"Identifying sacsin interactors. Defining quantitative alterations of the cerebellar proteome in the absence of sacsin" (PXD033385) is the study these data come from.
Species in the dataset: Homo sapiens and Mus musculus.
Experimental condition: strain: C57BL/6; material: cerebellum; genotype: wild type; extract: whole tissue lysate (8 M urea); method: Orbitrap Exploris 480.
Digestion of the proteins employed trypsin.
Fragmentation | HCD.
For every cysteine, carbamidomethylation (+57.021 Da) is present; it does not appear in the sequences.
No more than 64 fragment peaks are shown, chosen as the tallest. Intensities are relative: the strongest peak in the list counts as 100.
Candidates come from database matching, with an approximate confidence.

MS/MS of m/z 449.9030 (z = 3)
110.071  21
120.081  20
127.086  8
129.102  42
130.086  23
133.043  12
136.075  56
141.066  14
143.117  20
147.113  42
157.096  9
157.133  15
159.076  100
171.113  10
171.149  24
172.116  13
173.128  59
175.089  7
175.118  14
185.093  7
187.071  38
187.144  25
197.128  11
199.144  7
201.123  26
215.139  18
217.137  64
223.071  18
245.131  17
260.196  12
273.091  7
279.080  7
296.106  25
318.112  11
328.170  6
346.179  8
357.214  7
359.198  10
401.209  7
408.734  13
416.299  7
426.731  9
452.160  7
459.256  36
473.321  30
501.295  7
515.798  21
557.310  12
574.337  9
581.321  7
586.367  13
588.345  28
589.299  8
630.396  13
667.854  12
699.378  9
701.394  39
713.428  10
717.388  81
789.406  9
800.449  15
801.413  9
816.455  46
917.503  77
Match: DAMITVEDGIRK
Conf.: confident, 99%
Modifications: none | Theoretical neutral mass: 1346.6864 Da | Mass error: +0.6 ppm | Protein: Epidermal growth factor receptor kinase substrate 8 (Eps8, Q08509) | Protein positions: 79-90 | Species: Mus musculus | Precursor neutral mass: 1346.687 Da
Fragment matches:
- 159.076: a(2)
- 717.388: y(6)
- 917.503: y(8)
- 217.137: internal MI-CO
- 173.128: internal TV-CO
- 816.455: y(7)
- 129.102: y(1)-H2O
- 147.113: y(1)
- 187.071: b(2)
- 459.256: y(8)^2
- 473.321: y(4)
- 588.345: y(5)
- 201.123: internal TV
- 187.144: internal IT-CO
- 130.086: y(1)-NH3
- 515.798: y(9)^2
- 143.117: internal GI-CO
- 215.139: internal IT
- 245.131: internal MI
- 408.734: y(7)^2
- 318.112: b(3)
- 197.128: internal IT-H2O
- 171.113: internal GI
- 359.198: y(6)^2
- 699.378: y(6)-H2O
- 346.179: internal MIT
- 581.321: y(10)^2
- 416.299: y(3)
- 328.170: internal MIT-H2O